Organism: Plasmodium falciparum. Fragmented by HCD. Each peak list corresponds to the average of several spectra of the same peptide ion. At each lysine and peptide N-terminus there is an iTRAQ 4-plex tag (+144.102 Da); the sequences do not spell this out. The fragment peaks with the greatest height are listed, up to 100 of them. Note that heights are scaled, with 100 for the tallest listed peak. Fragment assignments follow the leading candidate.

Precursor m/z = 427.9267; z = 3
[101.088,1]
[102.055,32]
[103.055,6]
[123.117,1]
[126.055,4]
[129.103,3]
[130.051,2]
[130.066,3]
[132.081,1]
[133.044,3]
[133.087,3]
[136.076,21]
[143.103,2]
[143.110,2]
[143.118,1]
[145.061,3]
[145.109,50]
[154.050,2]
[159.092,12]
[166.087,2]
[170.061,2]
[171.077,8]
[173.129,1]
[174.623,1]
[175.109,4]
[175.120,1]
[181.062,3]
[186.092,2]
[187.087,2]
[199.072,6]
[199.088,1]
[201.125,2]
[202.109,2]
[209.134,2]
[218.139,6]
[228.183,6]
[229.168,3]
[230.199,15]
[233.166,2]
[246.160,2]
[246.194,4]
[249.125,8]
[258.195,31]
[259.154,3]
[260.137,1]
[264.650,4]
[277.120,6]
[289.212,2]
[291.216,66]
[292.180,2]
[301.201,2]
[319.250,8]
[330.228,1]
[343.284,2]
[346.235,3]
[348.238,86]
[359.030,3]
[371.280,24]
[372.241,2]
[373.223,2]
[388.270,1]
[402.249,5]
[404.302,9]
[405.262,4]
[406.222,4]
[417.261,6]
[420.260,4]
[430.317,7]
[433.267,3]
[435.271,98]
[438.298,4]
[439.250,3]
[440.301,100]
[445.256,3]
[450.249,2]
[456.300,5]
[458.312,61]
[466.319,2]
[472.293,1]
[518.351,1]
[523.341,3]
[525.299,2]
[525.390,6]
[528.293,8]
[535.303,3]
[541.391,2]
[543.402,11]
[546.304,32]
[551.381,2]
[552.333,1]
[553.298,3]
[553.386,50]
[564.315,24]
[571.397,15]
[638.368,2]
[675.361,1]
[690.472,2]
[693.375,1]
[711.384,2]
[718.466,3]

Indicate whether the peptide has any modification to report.
No, none to report.

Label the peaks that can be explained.
Imm-E (102.055), internal-SG (145.061), intact tag (145.109), internal-LS-CO (173.129), y2++ (174.623), internal-LS (201.125), y3-H2O++ (209.134), y3++ (218.139), a1+ (230.199), internal-FE-CO (249.125), b1+ (258.195), internal-FE (277.120), y1+ (291.216), y2-H2O+ (330.228), a2+ (343.284), y2+ (348.238), b2+ (371.280), y3-H2O+ (417.261), a3+ (430.317), y3+ (435.271), b3-H2O+ (440.301), b3+ (458.312), a4+ (543.402), y4-H2O+ (546.304), b4-H2O+ (553.386), y4+ (564.315), b4+ (571.397), a5+ (690.472), y5-H2O+ (693.375), y5+ (711.384), b5+ (718.466)

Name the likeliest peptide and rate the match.
ILSLFESGK
Confidence: secure, 99%

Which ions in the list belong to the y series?
y1, y2, y3, y4 and y5.